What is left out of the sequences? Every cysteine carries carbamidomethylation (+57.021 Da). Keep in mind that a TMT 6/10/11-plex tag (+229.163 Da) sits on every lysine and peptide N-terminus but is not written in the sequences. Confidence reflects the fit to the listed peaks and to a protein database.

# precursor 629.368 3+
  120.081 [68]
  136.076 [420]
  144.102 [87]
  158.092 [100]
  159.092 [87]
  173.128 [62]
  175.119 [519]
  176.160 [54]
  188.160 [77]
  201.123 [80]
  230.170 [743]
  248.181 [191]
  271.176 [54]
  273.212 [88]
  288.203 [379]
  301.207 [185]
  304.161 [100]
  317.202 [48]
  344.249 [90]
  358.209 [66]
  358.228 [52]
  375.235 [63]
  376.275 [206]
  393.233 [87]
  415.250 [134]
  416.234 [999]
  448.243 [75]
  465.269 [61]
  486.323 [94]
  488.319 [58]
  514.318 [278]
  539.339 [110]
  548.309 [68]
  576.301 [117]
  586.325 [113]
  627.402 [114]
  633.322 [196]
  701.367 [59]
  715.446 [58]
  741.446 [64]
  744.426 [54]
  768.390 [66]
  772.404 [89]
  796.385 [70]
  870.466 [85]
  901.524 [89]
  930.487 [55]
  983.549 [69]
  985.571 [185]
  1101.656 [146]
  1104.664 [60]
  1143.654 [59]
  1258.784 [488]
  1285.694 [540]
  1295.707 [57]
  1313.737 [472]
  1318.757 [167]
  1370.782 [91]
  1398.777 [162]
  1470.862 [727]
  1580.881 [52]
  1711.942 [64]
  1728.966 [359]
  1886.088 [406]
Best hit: ADPDKWNIISLR
Conf.: 0.99
Chemical formula: C80[13C]8H142N20[15N]2O23; Share of listed intensity explained: 59%; Cleavages seen: 10 of 11; Observed mass: 1885.082 Da
Ions assigned: y1-NH3 158.092; imm(W) 159.092; int IS-CO 173.128; y1 175.119; int IS 201.123; tag ion 230.170; y2-NH3 271.176; a1 273.212; y2 288.203; b1 301.207; y3-NH3 358.209; y6^2+ 358.228; y3 375.235; b2 416.234; y4 488.319; b6^2+ 586.325; y6 715.446; int PDKWN 870.466; y7 901.524; int PDKWNI 983.549; b5 985.571; y8 1258.784; b7 1285.694; a8 1370.782; b8 1398.777; y10 1470.862; b10-H2O 1580.881; prec 1886.088

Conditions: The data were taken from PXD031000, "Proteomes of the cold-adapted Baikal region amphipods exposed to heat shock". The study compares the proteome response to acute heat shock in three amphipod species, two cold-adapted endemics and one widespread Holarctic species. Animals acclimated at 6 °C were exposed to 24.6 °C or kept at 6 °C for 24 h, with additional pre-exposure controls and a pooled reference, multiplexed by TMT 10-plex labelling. Sample details: organism: Eulimnogammarus cyaneus; material: whole body; mixed conditions: heat shock (24.6 °C, 24 h), control 6 °C before and after exposition, pooled reference. Protein digestion was performed with trypsin. The experiment used Q Exactive as its mass spectrometer. These are deconvoluted peaks, so an ion of higher charge, the precursor included, can appear at its 1+ m/z.